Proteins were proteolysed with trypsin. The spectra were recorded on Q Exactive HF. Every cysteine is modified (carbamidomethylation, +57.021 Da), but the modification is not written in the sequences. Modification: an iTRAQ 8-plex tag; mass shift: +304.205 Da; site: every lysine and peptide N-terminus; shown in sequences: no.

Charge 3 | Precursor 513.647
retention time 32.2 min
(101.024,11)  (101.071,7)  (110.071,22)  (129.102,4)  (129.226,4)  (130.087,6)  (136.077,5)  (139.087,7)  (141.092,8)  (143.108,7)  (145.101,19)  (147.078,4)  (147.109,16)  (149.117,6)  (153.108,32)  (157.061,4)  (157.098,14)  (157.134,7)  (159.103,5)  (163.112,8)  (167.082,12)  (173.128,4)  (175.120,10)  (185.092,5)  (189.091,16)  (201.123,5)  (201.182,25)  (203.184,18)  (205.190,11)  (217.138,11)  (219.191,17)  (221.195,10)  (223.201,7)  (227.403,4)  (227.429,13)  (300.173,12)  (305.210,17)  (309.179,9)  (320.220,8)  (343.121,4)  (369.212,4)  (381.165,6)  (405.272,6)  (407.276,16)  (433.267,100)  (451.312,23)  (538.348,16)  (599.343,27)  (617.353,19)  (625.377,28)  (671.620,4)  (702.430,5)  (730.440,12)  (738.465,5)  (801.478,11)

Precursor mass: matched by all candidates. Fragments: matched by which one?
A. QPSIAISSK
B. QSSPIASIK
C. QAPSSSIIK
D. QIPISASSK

QPSIAISSK (A). Matches among the b and y ions: 8 for A, 2 for B, 2 for C and 4 for D.

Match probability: 99%
Matched peaks:
m/z 451.312: y1
m/z 538.348: y2
m/z 625.377: y3
m/z 738.465: y4
m/z 433.267: b1
m/z 617.353: b3
m/z 730.440: b4
m/z 801.478: b5
m/z 599.343: b3-H2O
m/z 405.272: a1
m/z 369.212: PSIA internal
m/z 101.071: imm Q
m/z 305.210: whole tag